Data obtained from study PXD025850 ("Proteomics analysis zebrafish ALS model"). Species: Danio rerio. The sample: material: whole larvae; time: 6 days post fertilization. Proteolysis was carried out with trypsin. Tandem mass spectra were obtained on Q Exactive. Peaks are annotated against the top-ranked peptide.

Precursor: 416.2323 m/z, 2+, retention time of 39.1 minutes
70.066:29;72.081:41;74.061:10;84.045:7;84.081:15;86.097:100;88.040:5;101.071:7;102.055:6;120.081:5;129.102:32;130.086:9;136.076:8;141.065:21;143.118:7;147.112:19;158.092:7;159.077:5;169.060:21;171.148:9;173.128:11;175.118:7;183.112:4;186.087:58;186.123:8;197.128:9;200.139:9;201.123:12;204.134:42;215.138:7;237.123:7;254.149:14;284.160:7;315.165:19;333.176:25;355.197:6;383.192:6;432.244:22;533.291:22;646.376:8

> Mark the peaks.
147.112 (y1 +K), 204.134 (y2 +G), 333.176 (y3 +E), 432.244 (y4 +V), 533.291 (y5 +T), 646.376 (y6 +L), 186.087 (b2 +AN), 129.102 (y1-H2O), 130.086 (y1-NH3), 186.123 (y2-H2O), 315.165 (y3-H2O), 169.060 (b2-NH3), 383.192 (b4-NH3), 158.092 (a2), 173.128 (internal TV-CO), 183.112 (internal TV-H2O), 197.128 (internal LT-H2O), 201.123 (internal TV), 215.138 (internal LT), 72.081 (immonium V), 74.061 (immonium T), 84.045 (immonium E-H2O), 84.081 (immonium K-NH3), 86.097 (immonium L/I), 102.055 (immonium E)

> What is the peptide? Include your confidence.
ANLTVEGK
ID confidence: very strong